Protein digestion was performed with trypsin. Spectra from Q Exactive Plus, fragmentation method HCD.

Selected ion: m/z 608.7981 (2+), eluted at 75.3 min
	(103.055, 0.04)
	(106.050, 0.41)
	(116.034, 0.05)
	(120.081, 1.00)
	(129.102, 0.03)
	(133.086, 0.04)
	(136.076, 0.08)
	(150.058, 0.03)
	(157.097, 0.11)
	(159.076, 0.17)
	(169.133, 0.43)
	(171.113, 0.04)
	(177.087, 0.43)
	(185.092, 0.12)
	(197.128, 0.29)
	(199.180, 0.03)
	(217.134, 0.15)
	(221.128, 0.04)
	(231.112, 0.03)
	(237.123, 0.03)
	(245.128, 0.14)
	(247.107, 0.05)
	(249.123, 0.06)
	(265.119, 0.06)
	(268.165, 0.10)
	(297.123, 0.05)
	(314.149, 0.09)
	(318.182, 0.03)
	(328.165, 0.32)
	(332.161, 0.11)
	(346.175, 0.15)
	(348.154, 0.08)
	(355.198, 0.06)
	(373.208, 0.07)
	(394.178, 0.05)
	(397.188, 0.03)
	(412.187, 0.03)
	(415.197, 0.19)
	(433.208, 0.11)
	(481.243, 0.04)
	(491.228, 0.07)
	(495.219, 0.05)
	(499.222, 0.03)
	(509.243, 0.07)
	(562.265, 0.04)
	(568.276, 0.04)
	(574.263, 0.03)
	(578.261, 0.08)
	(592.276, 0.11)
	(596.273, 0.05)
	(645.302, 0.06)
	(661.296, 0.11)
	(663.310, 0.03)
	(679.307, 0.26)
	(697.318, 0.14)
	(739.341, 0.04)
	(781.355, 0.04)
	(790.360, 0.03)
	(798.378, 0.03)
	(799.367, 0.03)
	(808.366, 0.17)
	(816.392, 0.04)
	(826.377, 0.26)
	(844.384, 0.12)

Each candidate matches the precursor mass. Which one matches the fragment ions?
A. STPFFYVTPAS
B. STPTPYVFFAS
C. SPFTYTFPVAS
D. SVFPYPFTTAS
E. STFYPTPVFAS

The answer is C.

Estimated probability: 0.99
Fragment assignments:
- immonium F, 120.081
- int PV-CO, 169.133
- y2+, 177.087
- y1+, 106.050
- int PFT-H2O, 328.165
- int PV, 197.128
- b6-H2O+, 679.307
- b7-H2O+, 826.377
- b4-H2O+, 415.197
- y2-H2O+, 159.076
- int PFT, 346.175
- int PF-CO, 217.134
- int PF, 245.128
- b6+, 697.318
- b2+, 185.092
- b7+, 844.384
- a2+, 157.097
- b3+, 332.161
- b4+, 433.208
- int PVA, 268.165
- b3-H2O+, 314.149
- immonium Y, 136.076
- b5-H2O+, 578.261
- y4+, 373.208
- int PFTY, 509.243
- int TY, 265.119
- y4-H2O+, 355.198
- int FT, 249.123
- b5+, 596.273
- int FTY-H2O, 394.178
- int TY-H2O, 247.107
- a5+, 568.276
- a7+, 816.392
- int VA, 171.113
- int FT-CO, 221.128
- int FTY, 412.187
- int FT-H2O, 231.112
- int TY-CO, 237.123